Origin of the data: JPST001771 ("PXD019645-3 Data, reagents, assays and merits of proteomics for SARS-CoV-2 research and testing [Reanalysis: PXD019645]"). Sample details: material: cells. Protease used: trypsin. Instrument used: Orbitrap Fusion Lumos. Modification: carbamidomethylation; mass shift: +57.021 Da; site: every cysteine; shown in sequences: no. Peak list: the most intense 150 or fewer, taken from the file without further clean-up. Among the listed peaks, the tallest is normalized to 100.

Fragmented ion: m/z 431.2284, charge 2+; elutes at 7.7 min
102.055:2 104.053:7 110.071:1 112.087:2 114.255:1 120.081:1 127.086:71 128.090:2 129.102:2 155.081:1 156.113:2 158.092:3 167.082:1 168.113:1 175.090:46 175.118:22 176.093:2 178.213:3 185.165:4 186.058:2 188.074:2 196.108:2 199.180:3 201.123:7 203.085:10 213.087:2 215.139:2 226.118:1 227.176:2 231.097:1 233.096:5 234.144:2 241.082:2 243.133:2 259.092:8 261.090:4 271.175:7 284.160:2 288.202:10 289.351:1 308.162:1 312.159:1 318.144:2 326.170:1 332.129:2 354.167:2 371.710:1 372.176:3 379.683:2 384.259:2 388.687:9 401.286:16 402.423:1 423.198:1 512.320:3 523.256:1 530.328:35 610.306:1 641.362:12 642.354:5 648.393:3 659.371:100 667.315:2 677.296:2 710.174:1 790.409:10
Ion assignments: 175.118: y1; 288.202: y2; 401.286: y3; 530.328: y4; 659.371: y5; 790.409: y6; 203.085: b2; 332.129: b3; 158.092: y1-17; 271.175: y2-17; 384.259: y3-17; 512.320: y4-18; 641.362: y5-18; 175.090: a2; 199.180: internal IL-28; 215.139: internal EI-28; 227.176: internal IL; 231.097: internal EE-28; 233.096: internal ME-28; 241.082: internal EE-18; 243.133: internal EI; 259.092: internal EE; 261.090: internal ME; 354.167: internal EEI-18; 372.176: internal EEI; 102.055: immonium E; 104.053: immonium M; 112.087: immonium R-17; 176.093: a2 M+1
Sequence: AMEEILR [99%]
Error: -0.4 ppm
Bonds covered: 6 of 6
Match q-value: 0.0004
Observed mass: 860.442 Da
Order not fixed by the main ion series: none